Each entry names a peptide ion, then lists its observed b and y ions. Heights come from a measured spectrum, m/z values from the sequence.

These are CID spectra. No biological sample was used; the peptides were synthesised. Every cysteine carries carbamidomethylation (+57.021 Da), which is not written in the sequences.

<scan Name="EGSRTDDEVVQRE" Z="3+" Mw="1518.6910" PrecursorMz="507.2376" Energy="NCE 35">
<mzs>148.060 216.614 266.148 304.162 315.682 380.203 381.157 430.204 432.220 437.717 445.678 495.212 531.252 544.746 545.754 608.776 623.805 630.357 646.279 667.321 686.826 695.831 759.400 761.306 874.427 890.349 989.417</mzs>
<intensities>3 3 24 8 15 3 2 2 70 9 7 35 100 11 3 5 23 18 2 1 73 2 2 3 5 6 6</intensities>
<assignment>"y1" "y3++" "y4++" "y2" "y5++" "y6++" "b7++" "b4" "y3" "y7++" "b8++" "b9++" "b5" "b10++" "y9++" "b11++" "y10++" "y5" "b6" "y11++" "b12++" "y12++" "y6" "b7" "y7" "b8" "b9"</assignment>
</scan>

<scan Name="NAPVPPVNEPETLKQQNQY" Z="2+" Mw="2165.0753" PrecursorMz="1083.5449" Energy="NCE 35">
<mzs>675.382 808.395 892.944 918.468 921.479 991.005 993.008 1015.521 1022.527 1026.523 1248.622 1358.695 1377.664 1486.790 1491.707 1614.849 1784.881</mzs>
<intensities>2 5 100 4 2 35 6 2 1 3 5 3 2 2 2 1 10</intensities>
<assignment>"b7" "y6" "y15++" "b9" "y7" "y17++" "b18++" "b10" "y8" "y18++" "y10" "b13" "y11" "b14" "y12" "b15" "y15"</assignment>
</scan>

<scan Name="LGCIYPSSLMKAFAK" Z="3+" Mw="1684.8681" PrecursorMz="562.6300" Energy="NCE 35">
<mzs>171.113 331.143 436.255 444.228 491.773 540.299 607.291 621.831 678.373 695.391 758.389 786.899 1079.592</mzs>
<intensities>2 20 1 7 1 38 4 100 97 2 59 70 2</intensities>
<assignment>"b2" "b3" "y4" "b4" "y9++" "y10++" "b5" "y11++" "y12++" "y6" "y13++" "y14++" "y10"</assignment>
</scan>

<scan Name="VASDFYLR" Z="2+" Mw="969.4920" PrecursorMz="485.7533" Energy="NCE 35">
<mzs>171.113 175.119 258.145 288.203 357.184 373.172 400.701 436.219 451.266 520.240 598.335 683.304 713.362 796.388 800.394 871.431</mzs>
<intensities>24 4 5 5 1 6 7 2 14 5 13 2 9 4 100 11</intensities>
<assignment>"b2" "y1" "b3" "y2" "y5++" "b4" "y6++" "y7++" "y3" "b5" "y4" "b6" "y5" "b7" "y6" "y7"</assignment>
</scan>

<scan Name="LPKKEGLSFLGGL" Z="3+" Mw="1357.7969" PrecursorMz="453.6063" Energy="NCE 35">
<mzs>132.102 189.123 246.145 500.795 557.337 585.848 614.358 623.364</mzs>
<intensities>2 7 4 3 21 35 100 3</intensities>
<assignment>"y1" "y2" "y3" "b9++" "b10++" "b11++" "b12++" "y12++"</assignment>
</scan>

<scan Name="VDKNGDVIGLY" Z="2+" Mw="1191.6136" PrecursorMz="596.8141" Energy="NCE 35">
<mzs>182.081 215.103 295.165 315.148 343.198 352.187 421.224 449.735 457.241 465.271 506.277 514.262 547.280 564.339 629.289 679.366 728.357 736.388 841.441 850.430 898.463 978.525 1011.547 1093.552</mzs>
<intensities>27 4 18 3 5 19 1 23 1 31 100 5 4 9 9 1 27 3 63 8 54 10 71 3</intensities>
<assignment>"y1" "b2" "y2" "b6++" "b3" "y3" "b8++" "b9++" "b4" "y4" "b10++" "b5" "y10++" "y5" "b6" "y6" "b7" "y7" "b8" "y8" "b9" "y9" "b10" "y10"</assignment>
</scan>

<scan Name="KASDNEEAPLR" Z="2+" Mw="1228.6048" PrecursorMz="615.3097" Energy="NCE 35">
<mzs>175.119 200.139 287.171 288.203 357.693 385.256 402.198 414.714 456.293 471.712 472.228 515.744 516.241 528.254 551.262 585.336 645.284 714.378 774.326 828.421 845.364 942.416 943.448 1030.480 1055.500 1101.517</mzs>
<intensities>2 6 4 2 1 49 41 1 63 2 1 3 4 2 15 45 10 23 25 100 23 1 18 65 14 66</intensities>
<assignment>"y1" "b2" "b3" "y2" "y6++" "y3" "b4" "y7++" "y4" "b9++" "y8++" "y9++" "b5" "b10++" "y10++" "y5" "b6" "y6" "b7" "y7" "b8" "b9" "y8" "y9" "b10" "y10"</assignment>
</scan>

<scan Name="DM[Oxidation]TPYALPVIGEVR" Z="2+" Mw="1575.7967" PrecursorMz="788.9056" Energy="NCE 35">
<mzs>263.070 274.187 364.117 403.230 460.251 461.170 573.336 607.351 624.233 657.874 672.404 695.271 769.457 808.355 882.541 953.578 1004.476 1116.641 1117.560 1213.694 1303.624 1314.742 1402.692</mzs>
<intensities>6 3 12 1 16 3 8 18 2 19 1 6 100 15 31 13 5 6 13 51 2 5 2</intensities>
<assignment>"b2" "y2" "b3" "y3" "y4" "b4" "y5" "y11++" "b5" "y12++" "y6" "b6" "y7" "b7" "y8" "y9" "b9" "y10" "b10" "y11" "b12" "y12" "b13"</assignment>
</scan>

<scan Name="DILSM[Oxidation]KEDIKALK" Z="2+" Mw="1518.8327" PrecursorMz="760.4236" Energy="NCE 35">
<mzs>229.118 331.234 342.202 344.224 429.234 459.329 546.310 572.413 576.270 589.826 595.310 630.829 646.368 687.440 702.910 704.365 816.483 833.407 944.578 948.434 1061.518 1091.613 1178.645 1189.613 1260.650 1291.729 1373.734</mzs>
<intensities>8 31 15 8 15 23 8 77 15 62 15 46 77 62 100 31 38 23 38 62 31 15 31 15 15 8 8</intensities>
<assignment>"b2" "y3" "b3" "y6++" "b4" "y4" "y9++" "y5" "b5" "y10++" "b10++" "b11++" "y11++" "y6" "y12++" "b6" "y7" "b7" "y8" "b8" "b9" "y9" "y10" "b10" "b11" "y11" "b12"</assignment>
</scan>